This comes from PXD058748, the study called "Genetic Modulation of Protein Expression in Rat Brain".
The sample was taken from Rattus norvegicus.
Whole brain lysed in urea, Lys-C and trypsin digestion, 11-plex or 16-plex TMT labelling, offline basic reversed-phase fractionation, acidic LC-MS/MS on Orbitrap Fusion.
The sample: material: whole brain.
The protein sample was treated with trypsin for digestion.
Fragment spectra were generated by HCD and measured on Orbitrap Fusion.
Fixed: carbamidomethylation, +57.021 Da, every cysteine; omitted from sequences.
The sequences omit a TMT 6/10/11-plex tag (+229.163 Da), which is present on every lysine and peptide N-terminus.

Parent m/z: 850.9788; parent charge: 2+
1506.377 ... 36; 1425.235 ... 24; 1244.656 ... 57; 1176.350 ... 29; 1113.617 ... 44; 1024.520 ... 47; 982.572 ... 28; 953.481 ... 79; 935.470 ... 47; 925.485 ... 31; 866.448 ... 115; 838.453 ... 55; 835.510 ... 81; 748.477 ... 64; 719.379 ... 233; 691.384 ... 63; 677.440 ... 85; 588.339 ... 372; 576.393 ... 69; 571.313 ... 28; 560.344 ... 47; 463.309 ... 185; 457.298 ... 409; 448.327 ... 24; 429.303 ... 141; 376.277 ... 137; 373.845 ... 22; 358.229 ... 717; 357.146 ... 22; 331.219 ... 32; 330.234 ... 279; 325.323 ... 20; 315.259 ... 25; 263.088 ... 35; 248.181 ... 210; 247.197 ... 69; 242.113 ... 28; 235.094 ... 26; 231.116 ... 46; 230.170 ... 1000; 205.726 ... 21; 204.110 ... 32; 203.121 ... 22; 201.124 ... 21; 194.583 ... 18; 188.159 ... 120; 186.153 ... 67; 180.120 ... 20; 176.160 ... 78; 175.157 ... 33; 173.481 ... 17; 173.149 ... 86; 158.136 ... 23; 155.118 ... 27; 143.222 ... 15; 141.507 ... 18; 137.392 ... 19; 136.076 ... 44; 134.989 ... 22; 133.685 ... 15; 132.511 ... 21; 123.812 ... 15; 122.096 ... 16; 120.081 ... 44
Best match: QVMMFSATLSK
ID confidence: secure, 99%
Could also be: none
Modifications: only the fixed ones | Molecular formula: C70[13C]8H131N15[15N]2O20S2 | Precursor mass error: +1.4 ppm | Share of listed intensity explained: 78% | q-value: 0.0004 | Organism: Rattus norvegicus | Observed mass: 1699.943 Da
What each peak is:
1506.377 ... 36 ?; 1425.235 ... 24 ?; 1244.656 ... 57 y9; 1176.350 ... 29 ?; 1113.617 ... 44 y8; 1024.520 ... 47 b7; 982.572 ... 28 y7; 953.481 ... 79 b6; 935.470 ... 47 b6-H2O; 925.485 ... 31 a6; 866.448 ... 115 b5; 838.453 ... 55 a5; 835.510 ... 81 y6; 748.477 ... 64 y5; 719.379 ... 233 b4; 691.384 ... 63 a4; 677.440 ... 85 y4; 588.339 ... 372 b3; 576.393 ... 69 y3; 571.313 ... 28 b3-NH3; 560.344 ... 47 a3; 463.309 ... 185 y2; 457.298 ... 409 b2; 448.327 ... 24 ?; 429.303 ... 141 a2; 376.277 ... 137 y1; 373.845 ... 22 ?; 358.229 ... 717 b1; 357.146 ... 22 ?; 331.219 ... 32 ?; 330.234 ... 279 a1; 325.323 ... 20 ?; 315.259 ... 25 ?; 263.088 ... 35 internal MM; 248.181 ... 210 ?; 247.197 ... 69 ?; 242.113 ... 28 ?; 235.094 ... 26 internal MM-CO; 231.116 ... 46 internal VM; 230.170 ... 1000 whole tag; 205.726 ... 21 ?; 204.110 ... 32 ?; 203.121 ... 22 internal VM-CO; 201.124 ... 21 internal LS; 194.583 ... 18 ?; 188.159 ... 120 ?; 186.153 ... 67 ?; 180.120 ... 20 ?; 176.160 ... 78 ?; 175.157 ... 33 ?; 173.481 ... 17 ?; 173.149 ... 86 ?; 158.136 ... 23 ?; 155.118 ... 27 ?; 143.222 ... 15 ?; 141.507 ... 18 ?; 137.392 ... 19 ?; 136.076 ... 44 ?; 134.989 ... 22 ?; 133.685 ... 15 ?; 132.511 ... 21 ?; 123.812 ... 15 ?; 122.096 ... 16 ?; 120.081 ... 44 F immonium